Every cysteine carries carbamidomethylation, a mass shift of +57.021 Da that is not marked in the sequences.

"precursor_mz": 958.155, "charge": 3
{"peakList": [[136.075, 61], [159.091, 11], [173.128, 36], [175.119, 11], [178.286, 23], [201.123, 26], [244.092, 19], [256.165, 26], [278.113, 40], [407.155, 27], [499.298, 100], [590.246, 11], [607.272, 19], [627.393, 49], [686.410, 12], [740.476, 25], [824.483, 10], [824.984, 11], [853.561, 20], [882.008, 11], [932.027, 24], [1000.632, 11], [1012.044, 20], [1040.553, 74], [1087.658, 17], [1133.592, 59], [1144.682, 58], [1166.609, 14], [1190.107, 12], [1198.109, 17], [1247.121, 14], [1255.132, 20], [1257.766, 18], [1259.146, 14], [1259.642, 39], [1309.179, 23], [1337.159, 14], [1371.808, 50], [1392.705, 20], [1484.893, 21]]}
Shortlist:
* SLYNEWGCTNYINLGSFLIKPVQR - very strong, 99%
Mods: only the fixed ones
Cleavages seen: 19 of 23
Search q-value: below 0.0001
Protein: Dynamin-binding protein (DNMBP, Q6XZF7)
Protein positions: 902-925
Order taken from the database: S1-L2, T9-N10, P21-Q23
Labelled peaks:
immonium Y 136.075
immonium W 159.091
a2+ 173.128
y1+ 175.119
b2+ 201.123
int NE 244.092
int YN 278.113
int YNE 407.155
y4+ 499.298
b5-NH3+ 590.246
b5+ 607.272
y5+ 627.393
y12++ 686.410
y6+ 740.476
y14++ 824.483
y14++ isotope 824.984
y7+ 853.561
y16++ 932.027
y8+ 1000.632
y17++ 1012.044
y18++ 1040.553
y9+ 1087.658
y19++ 1133.592
y10+ 1144.682
y20++ 1198.109
y21++ 1255.132
y11+ 1257.766
y12+ 1371.808
y13+ 1484.893

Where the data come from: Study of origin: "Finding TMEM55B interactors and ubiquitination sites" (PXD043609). The sample material stems from Homo sapiens. Conditions of this sample: strain: U2OS; material: cells; genotype: overexpression of TMEM55B-GFP; extract: GFP immunoprecipitation, gel bands. Cleaved with trypsin. Instrument = Orbitrap Fusion Lumos; fragmentation = HCD.